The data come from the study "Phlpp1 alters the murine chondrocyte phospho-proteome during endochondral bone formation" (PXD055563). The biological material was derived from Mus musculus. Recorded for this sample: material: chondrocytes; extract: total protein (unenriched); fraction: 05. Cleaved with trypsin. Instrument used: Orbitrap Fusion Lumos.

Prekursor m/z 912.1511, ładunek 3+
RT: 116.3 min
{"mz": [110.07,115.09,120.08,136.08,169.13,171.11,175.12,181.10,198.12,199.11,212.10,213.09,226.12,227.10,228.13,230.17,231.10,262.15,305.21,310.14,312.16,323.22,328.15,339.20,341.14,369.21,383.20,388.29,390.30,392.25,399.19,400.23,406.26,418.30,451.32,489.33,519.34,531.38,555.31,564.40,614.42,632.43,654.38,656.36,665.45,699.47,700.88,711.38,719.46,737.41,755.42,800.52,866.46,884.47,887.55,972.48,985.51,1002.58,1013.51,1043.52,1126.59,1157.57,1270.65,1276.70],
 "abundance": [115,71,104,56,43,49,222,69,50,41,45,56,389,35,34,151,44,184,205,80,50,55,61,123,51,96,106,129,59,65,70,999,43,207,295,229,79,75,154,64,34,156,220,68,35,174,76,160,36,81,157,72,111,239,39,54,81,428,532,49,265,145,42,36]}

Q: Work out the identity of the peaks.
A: y_1+ +R = 175.12; y_3+ +PQ = 400.23; y_6+ +PVD = 711.38; y_8+ +NF = 972.48; y_9+ +A = 1043.52; y_10+ +N = 1157.57; y_11+ +I = 1270.65; b_1+ +[+304.2071]-S = 392.25; b_2+ +Y = 555.31; b_3+ +V = 654.38; b_4+ +T = 755.42; b_5+ +E = 884.47; b_6+ +E = 1013.51; b_7+ +L = 1126.59; y_3-NH3+ = 383.20; b_4-H2O+ = 737.41; b_5-H2O+ = 866.46; a_6+ = 985.51; int PQ-CO = 198.12; int DP = 213.09; int PQ = 226.12; int IN = 228.13; int TE = 231.10; int PVD = 312.16; int LPQ = 339.20; int DPQ = 341.14; imm. F = 120.08; imm. Y = 136.08; cleaved tag = 305.21

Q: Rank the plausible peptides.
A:
- [+304.2071]-SYVTEELPQLINANFPVDPQR 99%

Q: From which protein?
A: S-formylglutathione hydrolase (Esd, Q9R0P3), residues 122 to 142.